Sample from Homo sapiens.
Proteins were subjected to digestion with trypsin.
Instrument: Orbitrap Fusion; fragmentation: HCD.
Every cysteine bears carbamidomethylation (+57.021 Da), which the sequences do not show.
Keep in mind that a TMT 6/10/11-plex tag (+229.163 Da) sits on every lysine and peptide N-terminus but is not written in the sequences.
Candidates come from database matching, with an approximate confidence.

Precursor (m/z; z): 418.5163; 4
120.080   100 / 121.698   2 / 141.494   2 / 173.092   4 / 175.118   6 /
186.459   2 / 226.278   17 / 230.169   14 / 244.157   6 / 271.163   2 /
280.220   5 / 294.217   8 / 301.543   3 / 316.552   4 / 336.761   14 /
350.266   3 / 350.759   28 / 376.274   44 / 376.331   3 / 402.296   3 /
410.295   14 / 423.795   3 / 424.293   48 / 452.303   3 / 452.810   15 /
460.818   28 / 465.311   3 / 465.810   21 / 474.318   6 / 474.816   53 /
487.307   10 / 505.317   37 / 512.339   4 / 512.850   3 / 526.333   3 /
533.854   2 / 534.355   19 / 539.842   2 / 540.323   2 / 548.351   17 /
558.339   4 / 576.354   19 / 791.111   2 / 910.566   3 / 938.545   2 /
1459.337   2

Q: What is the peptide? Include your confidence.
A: KIFTFAEK
Probability correct: 99%

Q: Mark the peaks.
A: y1 (376.274), y2 (505.317), y3 (576.354), b1++ (294.217), b2++ (350.759), b3++ (424.293), b4++ (474.816), b5++ (548.351), y2-H2O (487.307), y2-H2O++ (244.157), y3-H2O (558.339), b4-H2O++ (465.810), b5-NH3++ (539.842), immonium F (120.080), cleaved tag (230.169)